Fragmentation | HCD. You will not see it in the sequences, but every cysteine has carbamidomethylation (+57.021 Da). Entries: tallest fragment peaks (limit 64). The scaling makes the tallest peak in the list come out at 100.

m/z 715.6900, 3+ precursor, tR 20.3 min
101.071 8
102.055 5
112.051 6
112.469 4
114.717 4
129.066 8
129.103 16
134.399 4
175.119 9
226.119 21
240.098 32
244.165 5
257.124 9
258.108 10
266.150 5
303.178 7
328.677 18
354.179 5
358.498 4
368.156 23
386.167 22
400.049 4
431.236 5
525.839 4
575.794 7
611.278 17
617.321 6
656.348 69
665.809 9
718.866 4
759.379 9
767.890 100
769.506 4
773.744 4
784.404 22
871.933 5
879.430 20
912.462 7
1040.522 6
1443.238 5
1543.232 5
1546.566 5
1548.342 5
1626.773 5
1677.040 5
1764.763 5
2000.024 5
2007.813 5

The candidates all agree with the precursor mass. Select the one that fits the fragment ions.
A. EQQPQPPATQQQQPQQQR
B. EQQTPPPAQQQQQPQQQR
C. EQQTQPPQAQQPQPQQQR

It's A: EQQPQPPATQQQQPQQQR. Count the b and y ions that match: 12 for A, 10 for B and 8 for C.

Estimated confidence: high
What each peak is: 101.071 is Imm-Q; 102.055 is a1+; 175.119 is y1+; 226.119 is internal QP; 240.098 is b2-H2O+; 257.124 is internal QQ; 258.108 is b2+; 266.150 is internal PPA; 303.178 is y2+; 328.677 is y5++; 354.179 is internal QQP; 368.156 is b3-H2O+; 386.167 is b3+; 431.236 is y3+; 611.278 is b5+; 656.348 is y5+; 759.379 is y13-NH3++; 767.890 is y13++; 784.404 is y6+; 871.933 is y15-NH3++; 912.462 is y7+; 1040.522 is y8+